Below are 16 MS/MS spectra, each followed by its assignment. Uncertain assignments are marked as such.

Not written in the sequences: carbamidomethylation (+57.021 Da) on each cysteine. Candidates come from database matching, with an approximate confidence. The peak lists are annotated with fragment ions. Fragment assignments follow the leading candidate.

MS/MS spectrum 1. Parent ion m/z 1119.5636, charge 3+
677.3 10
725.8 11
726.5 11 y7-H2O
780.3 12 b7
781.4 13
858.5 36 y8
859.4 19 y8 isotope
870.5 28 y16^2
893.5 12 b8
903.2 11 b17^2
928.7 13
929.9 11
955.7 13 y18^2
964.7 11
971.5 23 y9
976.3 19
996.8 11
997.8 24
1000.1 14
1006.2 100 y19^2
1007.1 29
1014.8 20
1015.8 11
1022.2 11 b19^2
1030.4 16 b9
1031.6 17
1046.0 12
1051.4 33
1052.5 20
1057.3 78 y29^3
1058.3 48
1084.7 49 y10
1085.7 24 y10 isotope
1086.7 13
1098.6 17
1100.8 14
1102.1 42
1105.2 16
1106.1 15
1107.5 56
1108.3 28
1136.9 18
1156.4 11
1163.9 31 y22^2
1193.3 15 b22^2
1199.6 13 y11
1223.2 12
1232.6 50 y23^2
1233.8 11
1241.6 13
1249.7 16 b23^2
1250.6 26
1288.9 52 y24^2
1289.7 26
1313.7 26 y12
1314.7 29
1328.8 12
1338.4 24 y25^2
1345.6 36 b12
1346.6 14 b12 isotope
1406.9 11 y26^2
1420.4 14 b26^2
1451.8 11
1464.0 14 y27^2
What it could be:
- ADKDNHVLHVTDTGIGMTHNDLINNLGTIAR via the M+1 peak - favoured, 80%
- ADKDNHVLHVTDTGIGMTHN(deam)DLINNLGTIAR - outside chance, 10%
- ADKDN(deam)HVLHVTDTGIGMTHNDLINNLGTIAR - outside chance, 5%
A deamidated peptide is hard to tell from a heavier isotope of the unmodified one.

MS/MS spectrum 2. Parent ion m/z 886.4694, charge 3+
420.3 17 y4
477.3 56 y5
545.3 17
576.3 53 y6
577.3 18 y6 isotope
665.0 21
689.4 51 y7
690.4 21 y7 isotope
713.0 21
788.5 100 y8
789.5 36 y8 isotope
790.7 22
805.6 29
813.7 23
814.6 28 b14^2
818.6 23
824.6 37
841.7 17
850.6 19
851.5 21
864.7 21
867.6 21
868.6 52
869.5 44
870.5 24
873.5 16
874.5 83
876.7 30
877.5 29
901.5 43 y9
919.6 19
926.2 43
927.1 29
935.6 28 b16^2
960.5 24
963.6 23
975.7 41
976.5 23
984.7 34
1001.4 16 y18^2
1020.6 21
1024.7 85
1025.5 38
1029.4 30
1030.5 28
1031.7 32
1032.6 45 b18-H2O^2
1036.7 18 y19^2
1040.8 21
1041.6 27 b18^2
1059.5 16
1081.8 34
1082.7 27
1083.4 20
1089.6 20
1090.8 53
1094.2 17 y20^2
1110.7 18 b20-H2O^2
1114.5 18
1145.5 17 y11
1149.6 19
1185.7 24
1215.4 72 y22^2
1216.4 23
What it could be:
- Q(deam)VLEDADLKKEEIDEIVLVGGSTR - favoured, 80%
- QVLEDADLKKEEIDEIVLVGGSTR via the M+1 peak - outside chance, 10%
A deamidated peptide is hard to tell from a heavier isotope of the unmodified one.

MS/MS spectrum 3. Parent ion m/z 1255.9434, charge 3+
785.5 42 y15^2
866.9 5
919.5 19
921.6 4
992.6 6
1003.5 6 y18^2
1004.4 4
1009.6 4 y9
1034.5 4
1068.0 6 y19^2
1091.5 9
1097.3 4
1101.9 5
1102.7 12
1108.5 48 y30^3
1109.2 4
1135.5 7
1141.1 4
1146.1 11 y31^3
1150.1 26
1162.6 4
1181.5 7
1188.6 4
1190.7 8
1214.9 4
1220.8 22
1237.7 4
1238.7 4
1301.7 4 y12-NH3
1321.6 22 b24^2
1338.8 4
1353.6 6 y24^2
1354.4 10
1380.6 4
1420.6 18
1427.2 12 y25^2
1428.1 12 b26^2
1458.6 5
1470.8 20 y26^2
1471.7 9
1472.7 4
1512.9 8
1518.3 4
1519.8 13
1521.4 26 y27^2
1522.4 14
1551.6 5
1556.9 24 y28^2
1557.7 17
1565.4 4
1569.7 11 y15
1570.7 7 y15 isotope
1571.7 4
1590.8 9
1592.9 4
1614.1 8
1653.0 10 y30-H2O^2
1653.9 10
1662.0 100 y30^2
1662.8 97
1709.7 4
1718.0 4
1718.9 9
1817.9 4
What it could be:
- ESLLPIATSFNTENIESWYPPGHGDVYQSIANSK via the M+1 peak - secure, 98%
Calculated monoisotopic mass: 3763.8006 Da
Explained intensity: 46%

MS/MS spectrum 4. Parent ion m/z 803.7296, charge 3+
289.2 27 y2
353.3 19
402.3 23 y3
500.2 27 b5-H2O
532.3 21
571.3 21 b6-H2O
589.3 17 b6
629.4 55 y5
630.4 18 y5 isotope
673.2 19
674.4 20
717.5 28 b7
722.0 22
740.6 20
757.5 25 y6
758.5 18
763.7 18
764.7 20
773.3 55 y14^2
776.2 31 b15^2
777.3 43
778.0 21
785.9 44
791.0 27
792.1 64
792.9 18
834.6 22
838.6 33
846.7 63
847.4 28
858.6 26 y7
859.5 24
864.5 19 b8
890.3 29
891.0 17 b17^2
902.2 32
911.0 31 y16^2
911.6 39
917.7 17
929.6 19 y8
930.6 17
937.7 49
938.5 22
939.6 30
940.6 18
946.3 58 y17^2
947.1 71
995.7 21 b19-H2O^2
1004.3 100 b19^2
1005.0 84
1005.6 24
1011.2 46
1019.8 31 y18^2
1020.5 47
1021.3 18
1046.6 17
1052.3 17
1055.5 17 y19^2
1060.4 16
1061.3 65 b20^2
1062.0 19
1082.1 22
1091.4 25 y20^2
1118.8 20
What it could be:
- EVAAFAQFGSDLDQ(deam)ATQNLLNR - uncertain, 45%
- EVAAFAQFGSDLDQATQ(deam)NLLNR - outside chance, 20%
- EVAAFAQFGSDLDQATQN(deam)LLNR - outside chance, 15%
Positional isomers that this scan does not fully resolve.

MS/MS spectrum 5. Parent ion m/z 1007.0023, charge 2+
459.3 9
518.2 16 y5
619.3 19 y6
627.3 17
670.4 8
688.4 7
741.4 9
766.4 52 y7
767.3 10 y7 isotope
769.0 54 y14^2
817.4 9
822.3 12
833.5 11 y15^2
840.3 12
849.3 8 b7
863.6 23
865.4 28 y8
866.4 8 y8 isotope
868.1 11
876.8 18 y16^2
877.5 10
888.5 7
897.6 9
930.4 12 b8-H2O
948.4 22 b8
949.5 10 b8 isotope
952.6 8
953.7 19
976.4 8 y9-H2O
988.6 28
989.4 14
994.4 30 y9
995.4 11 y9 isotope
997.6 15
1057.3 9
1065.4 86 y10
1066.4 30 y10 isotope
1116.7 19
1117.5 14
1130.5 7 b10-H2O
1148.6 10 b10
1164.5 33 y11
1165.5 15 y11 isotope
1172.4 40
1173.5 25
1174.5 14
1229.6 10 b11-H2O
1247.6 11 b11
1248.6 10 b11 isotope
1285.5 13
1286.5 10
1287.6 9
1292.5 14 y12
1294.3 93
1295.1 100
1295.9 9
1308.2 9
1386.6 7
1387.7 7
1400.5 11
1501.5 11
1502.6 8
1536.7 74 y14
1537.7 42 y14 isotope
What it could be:
- FLSQ(deam)PFQVAEVFTGQEGK - probable, 90%
- FLSQPFQ(deam)VAEVFTGQEGK - outside chance, 5%
Positional isomers that this scan does not fully resolve.
Calculated monoisotopic mass: 2011.9891 Da
Error: +0.5 ppm
Explained intensity: 51%

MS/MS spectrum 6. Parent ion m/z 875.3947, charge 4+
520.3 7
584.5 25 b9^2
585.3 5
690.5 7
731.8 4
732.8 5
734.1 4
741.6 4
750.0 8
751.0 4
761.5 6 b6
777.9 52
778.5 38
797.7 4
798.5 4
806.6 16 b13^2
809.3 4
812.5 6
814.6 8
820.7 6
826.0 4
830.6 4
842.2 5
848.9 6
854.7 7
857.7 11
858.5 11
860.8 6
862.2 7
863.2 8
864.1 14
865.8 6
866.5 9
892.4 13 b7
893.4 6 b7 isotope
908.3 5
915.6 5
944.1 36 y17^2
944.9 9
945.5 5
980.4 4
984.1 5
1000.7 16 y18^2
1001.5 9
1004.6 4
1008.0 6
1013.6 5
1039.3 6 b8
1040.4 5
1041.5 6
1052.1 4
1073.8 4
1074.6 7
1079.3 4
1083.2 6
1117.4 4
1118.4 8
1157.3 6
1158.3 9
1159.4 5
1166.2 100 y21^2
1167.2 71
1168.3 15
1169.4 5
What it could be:
- FRCPEAMFQPSFLGM(ox)ESSGIHETSYNSIMK via the M+1 peak - favoured, 70%
- FRCPEAMFQPSFLGM(ox)ESSGIHETSYN(deam)SIMK - outside chance, 10%
A deamidated peptide is hard to tell from a heavier isotope of the unmodified one.

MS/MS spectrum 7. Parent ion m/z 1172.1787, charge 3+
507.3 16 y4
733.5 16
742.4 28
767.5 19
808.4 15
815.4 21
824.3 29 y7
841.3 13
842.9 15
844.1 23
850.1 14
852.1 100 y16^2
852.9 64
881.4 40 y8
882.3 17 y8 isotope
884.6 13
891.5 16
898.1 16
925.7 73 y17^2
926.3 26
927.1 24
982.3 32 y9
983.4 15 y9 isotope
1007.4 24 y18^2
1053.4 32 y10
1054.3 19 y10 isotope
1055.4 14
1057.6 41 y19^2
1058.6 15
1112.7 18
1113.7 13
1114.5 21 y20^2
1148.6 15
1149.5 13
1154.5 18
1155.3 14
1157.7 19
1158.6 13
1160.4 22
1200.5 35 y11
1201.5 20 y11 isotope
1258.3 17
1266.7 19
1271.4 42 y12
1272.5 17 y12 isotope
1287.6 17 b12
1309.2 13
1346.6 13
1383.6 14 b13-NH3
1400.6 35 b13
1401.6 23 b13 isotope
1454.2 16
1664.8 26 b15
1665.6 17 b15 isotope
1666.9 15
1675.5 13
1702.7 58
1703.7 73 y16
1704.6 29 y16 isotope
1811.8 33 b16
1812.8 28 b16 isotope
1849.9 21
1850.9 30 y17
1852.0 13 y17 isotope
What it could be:
- QTFSGHESDINAITYFPN(deam)GYAFATGSDDATCR - uncertain, 45%
- QTFSGHESDINAITYFPNGYAFATGSDDATCR via the M+1 peak - outside chance, 35%
- Q(deam)TFSGHESDINAITYFPNGYAFATGSDDATCR - outside chance, 5%

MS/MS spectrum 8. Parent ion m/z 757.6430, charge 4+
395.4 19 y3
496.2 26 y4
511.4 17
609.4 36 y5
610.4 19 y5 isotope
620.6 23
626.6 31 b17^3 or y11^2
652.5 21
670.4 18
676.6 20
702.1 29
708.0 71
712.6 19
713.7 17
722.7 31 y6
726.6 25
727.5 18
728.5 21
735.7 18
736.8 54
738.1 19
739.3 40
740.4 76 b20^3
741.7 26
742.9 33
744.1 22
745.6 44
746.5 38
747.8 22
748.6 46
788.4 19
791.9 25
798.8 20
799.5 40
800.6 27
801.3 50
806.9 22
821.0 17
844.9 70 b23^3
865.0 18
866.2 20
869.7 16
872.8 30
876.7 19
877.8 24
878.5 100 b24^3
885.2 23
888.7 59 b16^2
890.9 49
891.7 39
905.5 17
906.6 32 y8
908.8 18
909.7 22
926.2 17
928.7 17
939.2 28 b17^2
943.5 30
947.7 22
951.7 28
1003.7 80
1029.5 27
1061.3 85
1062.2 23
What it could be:
- KQDLPLVIDADGLHM(ox)ITEDPSIITGYR via the M+1 peak - probable, 85%
Calculated monoisotopic mass: 3025.5430 Da
Explained intensity: 26%
Species: Magallana gigas

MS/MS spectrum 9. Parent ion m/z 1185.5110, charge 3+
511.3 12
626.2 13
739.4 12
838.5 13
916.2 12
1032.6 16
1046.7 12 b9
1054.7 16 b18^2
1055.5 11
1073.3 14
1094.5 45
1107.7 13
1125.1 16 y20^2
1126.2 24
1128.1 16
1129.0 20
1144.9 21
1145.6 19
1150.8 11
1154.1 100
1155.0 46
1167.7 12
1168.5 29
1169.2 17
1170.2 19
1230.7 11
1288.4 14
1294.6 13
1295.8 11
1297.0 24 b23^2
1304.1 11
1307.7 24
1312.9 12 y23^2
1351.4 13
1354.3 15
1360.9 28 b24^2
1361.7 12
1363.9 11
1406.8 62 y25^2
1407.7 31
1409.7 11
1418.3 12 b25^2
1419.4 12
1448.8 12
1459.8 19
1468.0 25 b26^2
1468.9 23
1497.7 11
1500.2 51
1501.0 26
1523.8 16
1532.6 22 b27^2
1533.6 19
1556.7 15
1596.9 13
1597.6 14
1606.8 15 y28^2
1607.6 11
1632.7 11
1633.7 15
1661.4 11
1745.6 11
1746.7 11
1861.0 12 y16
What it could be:
- DNLTLWTSDMQ(deam)GEDSEQRGGEQLQDVEQEES - outside chance, 20%
- DNLTLWTSDMQGEDSEQRGGEQLQ(deam)DVEQEES - outside chance, 10%
- DNLTLWTSDMQGEDSEQRGGEQLQDVEQEES via the M+1 peak - outside chance, 10%

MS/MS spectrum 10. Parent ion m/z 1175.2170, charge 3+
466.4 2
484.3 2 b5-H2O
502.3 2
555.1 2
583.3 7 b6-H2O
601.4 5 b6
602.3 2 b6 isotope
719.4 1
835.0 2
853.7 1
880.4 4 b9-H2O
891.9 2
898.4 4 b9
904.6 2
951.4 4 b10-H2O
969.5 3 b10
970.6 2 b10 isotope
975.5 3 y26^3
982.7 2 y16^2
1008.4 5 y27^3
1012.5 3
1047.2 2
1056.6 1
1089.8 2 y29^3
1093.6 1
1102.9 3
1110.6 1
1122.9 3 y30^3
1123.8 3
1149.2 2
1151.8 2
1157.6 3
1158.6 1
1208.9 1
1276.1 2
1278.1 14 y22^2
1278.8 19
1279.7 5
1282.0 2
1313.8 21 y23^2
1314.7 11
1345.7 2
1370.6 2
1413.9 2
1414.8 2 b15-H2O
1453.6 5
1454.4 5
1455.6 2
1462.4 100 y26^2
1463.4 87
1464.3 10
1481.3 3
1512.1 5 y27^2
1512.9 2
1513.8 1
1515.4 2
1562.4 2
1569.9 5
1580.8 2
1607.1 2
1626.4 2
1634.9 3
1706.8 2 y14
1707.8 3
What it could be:
- GTVEDVPSLAPLPGVQKEPEEEEEEDELN(deam)ESK - uncertain, 55%

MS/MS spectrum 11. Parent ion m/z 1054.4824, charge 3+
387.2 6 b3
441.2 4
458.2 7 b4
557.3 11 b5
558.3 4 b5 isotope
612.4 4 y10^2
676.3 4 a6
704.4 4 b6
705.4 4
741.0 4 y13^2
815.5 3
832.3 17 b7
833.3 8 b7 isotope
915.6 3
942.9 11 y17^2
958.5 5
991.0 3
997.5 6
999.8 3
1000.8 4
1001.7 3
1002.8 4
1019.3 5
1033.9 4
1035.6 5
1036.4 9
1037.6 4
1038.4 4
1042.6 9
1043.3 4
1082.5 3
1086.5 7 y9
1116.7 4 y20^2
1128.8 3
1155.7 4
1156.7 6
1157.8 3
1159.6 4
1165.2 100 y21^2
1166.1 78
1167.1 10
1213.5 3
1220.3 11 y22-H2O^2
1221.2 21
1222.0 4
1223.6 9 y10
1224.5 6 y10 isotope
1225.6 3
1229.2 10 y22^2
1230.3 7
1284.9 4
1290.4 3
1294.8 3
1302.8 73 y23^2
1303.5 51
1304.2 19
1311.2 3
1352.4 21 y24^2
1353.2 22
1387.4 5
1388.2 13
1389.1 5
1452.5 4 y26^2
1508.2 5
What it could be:
- CPEAVFQPSFLGMESSGIHETTYNSIMK via the M+1 peak - uncertain, 40%
- CPEAVFQ(deam)PSFLGMESSGIHETTYNSIMK - outside chance, 35%
- CPEAVFQPSFLGMESSGIHETTYN(deam)SIMK - outside chance, 5%

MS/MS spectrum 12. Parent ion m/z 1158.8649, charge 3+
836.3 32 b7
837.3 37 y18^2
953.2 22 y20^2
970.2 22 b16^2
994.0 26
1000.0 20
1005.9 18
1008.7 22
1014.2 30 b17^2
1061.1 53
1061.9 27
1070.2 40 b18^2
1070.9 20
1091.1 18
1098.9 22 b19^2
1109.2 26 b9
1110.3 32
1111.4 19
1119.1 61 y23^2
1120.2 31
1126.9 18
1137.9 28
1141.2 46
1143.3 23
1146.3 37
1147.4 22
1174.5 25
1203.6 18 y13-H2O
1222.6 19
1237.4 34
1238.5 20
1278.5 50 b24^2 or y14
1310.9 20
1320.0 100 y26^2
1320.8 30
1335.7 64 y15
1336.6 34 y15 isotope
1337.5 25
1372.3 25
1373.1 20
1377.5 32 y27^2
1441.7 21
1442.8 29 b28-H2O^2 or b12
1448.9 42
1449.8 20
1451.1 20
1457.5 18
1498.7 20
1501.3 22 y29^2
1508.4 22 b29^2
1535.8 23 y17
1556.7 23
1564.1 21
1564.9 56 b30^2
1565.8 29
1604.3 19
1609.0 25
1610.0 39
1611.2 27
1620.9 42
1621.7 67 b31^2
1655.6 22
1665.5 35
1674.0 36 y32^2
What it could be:
- KESESCDCLQ(deam)GFQMTHSLGGGTGSGMGTLLISK - outside chance, 30%
- KESESCDCLQGFQ(deam)MTHSLGGGTGSGMGTLLISK - outside chance, 30%
- KESESCDCLQGFQMTHSLGGGTGSGMGTLLISK via the M+1 peak - outside chance, 30%
Species: Magallana gigas

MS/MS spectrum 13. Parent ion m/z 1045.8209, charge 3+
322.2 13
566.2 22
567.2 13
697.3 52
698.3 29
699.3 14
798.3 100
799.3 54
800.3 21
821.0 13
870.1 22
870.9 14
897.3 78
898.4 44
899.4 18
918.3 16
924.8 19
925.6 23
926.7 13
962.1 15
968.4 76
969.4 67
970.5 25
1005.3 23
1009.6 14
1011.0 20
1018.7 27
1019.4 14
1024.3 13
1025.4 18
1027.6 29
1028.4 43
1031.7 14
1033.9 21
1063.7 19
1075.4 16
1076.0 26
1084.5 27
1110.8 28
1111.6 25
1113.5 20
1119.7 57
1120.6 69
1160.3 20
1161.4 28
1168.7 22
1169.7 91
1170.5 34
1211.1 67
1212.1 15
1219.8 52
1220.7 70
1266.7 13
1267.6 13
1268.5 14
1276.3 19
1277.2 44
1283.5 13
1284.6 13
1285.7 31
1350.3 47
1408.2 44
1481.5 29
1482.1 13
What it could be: unidentified

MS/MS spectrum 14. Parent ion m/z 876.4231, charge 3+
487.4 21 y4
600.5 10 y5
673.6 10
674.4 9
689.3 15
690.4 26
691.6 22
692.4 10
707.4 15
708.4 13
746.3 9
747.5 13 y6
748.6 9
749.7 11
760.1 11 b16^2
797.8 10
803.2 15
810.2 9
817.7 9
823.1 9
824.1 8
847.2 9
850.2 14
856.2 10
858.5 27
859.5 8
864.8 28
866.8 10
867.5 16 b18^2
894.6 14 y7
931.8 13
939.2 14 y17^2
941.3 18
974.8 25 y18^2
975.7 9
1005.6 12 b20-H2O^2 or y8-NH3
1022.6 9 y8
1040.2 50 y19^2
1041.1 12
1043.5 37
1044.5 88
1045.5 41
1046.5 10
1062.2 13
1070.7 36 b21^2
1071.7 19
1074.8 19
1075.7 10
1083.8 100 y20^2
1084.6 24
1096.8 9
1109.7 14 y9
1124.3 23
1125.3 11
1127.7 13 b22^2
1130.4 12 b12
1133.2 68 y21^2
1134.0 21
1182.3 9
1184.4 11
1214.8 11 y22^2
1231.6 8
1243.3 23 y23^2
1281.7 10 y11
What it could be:
- AAGYVSMANHGADTN(deam)GSQFFILLNK - probable, 95%
Calculated monoisotopic mass: 2626.2486 Da
Error: -0.4 ppm
Explained intensity: 40%

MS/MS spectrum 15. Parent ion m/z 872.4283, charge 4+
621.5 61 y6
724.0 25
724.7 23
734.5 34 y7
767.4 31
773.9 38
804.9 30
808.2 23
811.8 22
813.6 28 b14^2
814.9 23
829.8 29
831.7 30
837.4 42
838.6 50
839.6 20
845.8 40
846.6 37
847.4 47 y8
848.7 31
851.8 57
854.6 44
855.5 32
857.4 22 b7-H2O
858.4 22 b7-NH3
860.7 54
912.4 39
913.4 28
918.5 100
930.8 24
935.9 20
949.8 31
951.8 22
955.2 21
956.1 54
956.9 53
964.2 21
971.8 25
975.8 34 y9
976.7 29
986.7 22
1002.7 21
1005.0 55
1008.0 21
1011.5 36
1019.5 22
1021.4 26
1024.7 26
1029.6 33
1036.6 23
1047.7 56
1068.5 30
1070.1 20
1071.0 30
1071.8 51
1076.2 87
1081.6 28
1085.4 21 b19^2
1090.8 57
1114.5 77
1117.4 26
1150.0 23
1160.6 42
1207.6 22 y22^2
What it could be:
- CKDNEDLTPLHCAAMEGNIEIVQLLFQAGAK via the M+1 peak - probable, 95%
Calculated monoisotopic mass: 3484.6789 Da
Explained intensity: 13%

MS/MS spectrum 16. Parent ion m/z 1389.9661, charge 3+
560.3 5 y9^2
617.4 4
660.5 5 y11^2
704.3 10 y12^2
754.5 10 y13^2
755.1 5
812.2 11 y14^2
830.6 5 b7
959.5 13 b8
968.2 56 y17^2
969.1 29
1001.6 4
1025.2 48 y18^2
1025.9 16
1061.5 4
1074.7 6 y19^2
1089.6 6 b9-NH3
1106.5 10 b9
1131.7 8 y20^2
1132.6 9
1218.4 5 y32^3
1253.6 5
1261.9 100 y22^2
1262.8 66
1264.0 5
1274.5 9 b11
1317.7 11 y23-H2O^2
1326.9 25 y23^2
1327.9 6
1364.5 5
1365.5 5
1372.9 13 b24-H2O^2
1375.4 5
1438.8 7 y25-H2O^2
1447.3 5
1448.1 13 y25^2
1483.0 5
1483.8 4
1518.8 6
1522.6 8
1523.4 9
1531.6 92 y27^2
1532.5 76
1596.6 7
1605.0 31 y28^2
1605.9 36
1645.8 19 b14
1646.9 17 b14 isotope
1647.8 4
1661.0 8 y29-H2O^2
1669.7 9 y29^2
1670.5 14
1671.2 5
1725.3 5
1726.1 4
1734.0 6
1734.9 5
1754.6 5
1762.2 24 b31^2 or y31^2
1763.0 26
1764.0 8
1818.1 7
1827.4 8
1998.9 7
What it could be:
- SEWLEGQEFPAELEPYN(deam)VNPSQDTSSLSEEEQDARR - outside chance, 30%
- SEWLEGQEFPAELEPYNVN(deam)PSQDTSSLSEEEQDARR - outside chance, 30%
- SEWLEGQEFPAELEPYNVNPSQDTSSLSEEEQ(deam)DARR - outside chance, 15%
- SEWLEGQEFPAELEPYNVNPSQ(deam)DTSSLSEEEQDARR - outside chance, 10%

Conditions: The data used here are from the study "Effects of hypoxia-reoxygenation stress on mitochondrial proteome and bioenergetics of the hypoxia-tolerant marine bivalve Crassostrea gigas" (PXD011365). The sample was prepared from Magallana gigas. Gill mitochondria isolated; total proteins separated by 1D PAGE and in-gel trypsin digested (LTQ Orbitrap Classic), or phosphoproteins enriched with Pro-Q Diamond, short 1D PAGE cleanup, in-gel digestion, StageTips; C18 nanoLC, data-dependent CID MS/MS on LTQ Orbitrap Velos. The enzyme used for digestion was trypsin. Fragment m/z values are accurate only to about 0.5.